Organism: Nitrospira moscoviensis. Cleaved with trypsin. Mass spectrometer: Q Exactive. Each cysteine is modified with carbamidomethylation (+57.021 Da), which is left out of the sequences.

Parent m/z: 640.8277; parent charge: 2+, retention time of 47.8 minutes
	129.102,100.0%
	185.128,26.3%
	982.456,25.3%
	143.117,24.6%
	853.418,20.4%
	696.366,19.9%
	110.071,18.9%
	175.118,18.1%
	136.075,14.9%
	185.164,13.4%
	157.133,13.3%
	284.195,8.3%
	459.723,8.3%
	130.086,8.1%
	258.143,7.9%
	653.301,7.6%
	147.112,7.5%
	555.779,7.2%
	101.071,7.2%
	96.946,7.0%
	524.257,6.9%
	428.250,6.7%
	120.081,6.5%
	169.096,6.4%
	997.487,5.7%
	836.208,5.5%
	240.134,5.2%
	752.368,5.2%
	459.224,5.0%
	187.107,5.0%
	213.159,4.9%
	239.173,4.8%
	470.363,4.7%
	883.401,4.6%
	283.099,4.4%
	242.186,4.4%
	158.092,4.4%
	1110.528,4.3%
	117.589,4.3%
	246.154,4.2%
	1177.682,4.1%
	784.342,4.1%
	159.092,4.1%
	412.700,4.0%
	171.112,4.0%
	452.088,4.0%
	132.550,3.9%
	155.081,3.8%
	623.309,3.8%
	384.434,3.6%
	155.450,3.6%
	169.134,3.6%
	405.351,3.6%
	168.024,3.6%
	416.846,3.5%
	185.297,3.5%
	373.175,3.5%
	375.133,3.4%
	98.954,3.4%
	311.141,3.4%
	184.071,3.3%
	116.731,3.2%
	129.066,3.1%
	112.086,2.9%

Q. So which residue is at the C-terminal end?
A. Arginine, symbol R.

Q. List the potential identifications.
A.
- GLKETVEWYR (confidence 90%)

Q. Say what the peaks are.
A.
immonium R-NH3	112.086
immonium Y	136.075
a2	143.117
y1-NH3	158.092
immonium W	159.092
b2	171.112
y1	175.118
b4	428.250
y3	524.257
y8++	555.779
y4	653.301
y5	752.368
y6	853.418
y7	982.456

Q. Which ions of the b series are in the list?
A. b2 and b4.

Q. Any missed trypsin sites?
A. Total missed: 1 (after K3).

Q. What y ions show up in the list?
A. y1, y3, y4, y5, y6, y7 and y8.